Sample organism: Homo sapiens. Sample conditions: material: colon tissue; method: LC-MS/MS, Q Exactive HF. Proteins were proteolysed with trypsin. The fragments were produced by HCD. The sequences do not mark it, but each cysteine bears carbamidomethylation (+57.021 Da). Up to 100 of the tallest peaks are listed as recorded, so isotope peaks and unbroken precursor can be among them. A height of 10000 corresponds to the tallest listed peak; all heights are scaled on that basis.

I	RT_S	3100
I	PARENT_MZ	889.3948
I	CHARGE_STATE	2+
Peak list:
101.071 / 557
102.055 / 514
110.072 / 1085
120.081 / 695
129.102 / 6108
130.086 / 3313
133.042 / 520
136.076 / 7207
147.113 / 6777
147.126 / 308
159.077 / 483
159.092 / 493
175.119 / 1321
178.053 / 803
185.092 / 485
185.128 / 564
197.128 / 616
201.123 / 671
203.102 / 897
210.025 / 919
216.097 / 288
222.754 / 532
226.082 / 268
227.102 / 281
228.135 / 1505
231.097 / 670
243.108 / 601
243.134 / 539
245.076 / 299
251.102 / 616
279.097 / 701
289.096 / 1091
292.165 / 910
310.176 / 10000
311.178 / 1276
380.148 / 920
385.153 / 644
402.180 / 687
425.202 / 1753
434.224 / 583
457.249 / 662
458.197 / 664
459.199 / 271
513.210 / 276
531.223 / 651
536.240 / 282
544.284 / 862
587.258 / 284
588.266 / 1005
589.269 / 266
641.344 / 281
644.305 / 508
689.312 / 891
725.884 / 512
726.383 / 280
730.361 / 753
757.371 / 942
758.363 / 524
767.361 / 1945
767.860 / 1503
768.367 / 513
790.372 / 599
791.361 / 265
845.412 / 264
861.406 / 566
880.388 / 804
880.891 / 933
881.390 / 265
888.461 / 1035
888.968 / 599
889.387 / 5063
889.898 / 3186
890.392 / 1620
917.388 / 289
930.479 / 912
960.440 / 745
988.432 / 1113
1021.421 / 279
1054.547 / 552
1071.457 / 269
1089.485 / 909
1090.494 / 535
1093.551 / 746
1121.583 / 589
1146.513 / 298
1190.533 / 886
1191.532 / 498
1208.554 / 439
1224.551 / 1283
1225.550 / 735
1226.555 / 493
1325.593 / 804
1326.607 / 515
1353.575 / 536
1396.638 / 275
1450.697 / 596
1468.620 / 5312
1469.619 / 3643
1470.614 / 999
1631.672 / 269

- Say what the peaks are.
  y1 (147.113), y2 (310.176), y3 (425.202), y4 (588.266), y5 (689.312), y6 (790.372), y7 (861.406), y8 (1021.421), y12^2 (767.361), b2 (245.076), b4 (458.197), b6 (757.371), b7 (917.388), b8 (988.432), b9 (1089.485), b10 (1190.533), b11 (1353.575), b12 (1468.620), b13 (1631.672), y1-H2O (129.102), y1-NH3 (130.086), y2-H2O (292.165), y12-H2O^2 (758.363), b9-H2O (1071.457), b9-H2O^2 (536.240), b10-NH3^2 (587.258), a1 (102.055), a8 (960.440), a11 (1325.593), prec-H2O^2 (880.388), int TT-H2O (185.092), int TT (203.102), int YD-CO (251.102), int YD (279.097), int TYD (380.148), imm. C(cam) (133.042), imm. Y (136.076), imm. W (159.092), y2 iso1 (311.178), b4 iso1 (459.199), y4 iso1 (589.269), y12^2 iso1 (767.860), y12^2 iso2 (768.367), prec-H2O^2 iso1 (880.891), prec-H2O^2 iso2 (881.390), b9 iso1 (1090.494), b10 iso1 (1191.532), a11 iso1 (1326.607), b12 iso1 (1469.619), b12 iso2 (1470.614)

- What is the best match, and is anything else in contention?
  EDGRLWCATTYDYK (confident, 99%)